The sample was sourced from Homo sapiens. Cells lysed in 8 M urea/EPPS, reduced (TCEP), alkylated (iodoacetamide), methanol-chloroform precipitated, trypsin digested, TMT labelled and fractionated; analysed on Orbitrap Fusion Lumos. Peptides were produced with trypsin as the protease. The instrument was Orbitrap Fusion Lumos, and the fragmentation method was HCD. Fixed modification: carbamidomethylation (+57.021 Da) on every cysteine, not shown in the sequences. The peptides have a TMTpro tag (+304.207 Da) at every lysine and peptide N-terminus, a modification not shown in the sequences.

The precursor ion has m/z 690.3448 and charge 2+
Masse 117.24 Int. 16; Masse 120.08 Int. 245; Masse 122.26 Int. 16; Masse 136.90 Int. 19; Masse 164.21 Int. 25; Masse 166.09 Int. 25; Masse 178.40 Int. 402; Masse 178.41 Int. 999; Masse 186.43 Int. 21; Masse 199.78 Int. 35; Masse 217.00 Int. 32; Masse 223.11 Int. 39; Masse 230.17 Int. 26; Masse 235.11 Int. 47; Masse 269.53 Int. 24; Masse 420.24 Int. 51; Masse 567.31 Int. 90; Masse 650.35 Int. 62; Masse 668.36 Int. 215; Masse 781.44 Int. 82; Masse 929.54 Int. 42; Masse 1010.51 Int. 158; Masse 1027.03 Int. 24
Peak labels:
y1 +F: 166.09
y2 +G: 223.11
b1 +D: 420.24
b2 +F: 567.31
b3 +T: 668.36
b4 +L: 781.44
b6 +ND: 1010.51
b3-18: 650.35
immonium F: 120.08
Peptide call: DFTLNDFGF
Estimated confidence: 99%
PTMs: only the fixed ones
Molecular formula: C59[13C]7H91N11[15N]2O19
Intensity explained: 36%
Cleavages seen: 7 of 8
Protein: Hydroxymethylglutaryl-CoA synthase, cytoplasmic (HMGCS1, Q01581)
Protein's organism: Homo sapiens
Residues whose order the peaks leave open: N5-D6